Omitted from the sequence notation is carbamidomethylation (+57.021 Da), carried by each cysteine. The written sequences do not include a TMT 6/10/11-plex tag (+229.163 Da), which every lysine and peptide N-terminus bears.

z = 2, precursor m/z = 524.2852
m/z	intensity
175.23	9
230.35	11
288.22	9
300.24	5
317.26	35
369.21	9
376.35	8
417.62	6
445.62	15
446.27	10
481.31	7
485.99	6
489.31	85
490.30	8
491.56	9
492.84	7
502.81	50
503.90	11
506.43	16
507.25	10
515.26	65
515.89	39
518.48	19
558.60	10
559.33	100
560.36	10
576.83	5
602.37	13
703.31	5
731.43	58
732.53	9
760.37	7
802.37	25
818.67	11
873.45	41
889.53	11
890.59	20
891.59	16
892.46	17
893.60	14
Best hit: SGDLEAAR (very strong, 99%)
Modified residues: only the fixed ones
Molecular formula: C40[13C]4H75N12[15N]O16
Monoisotopic mass: 1046.5559 Da
Backbone bonds with an ion: 5 of 7
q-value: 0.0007
From protein: E3 ubiquitin-protein ligase DTX3L (DTX3L, Q8TDB6)
Protein's organism: Homo sapiens
Precursor neutral mass: 1046.556 Da
Residues the ladder does not order: G2-D3, E5-A6
Ions assigned: 175.23 -> y1; 300.24 -> y3-17; 317.26 -> y3 or b1; 446.27 -> y4; 489.31 -> b3; 490.30 -> b3 13C; 515.26 -> prec-18(2+); 559.33 -> y5; 560.36 -> y5 13C; 602.37 -> b4; 731.43 -> y7; 732.53 -> y7 13C; 802.37 -> b6; 873.45 -> b7

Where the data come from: The biological material was derived from Homo sapiens. The peptides result from digestion with trypsin. Acquisition: CID on Orbitrap Fusion Lumos. Low-resolution MS/MS; allow 0.5 m/z on fragment masses.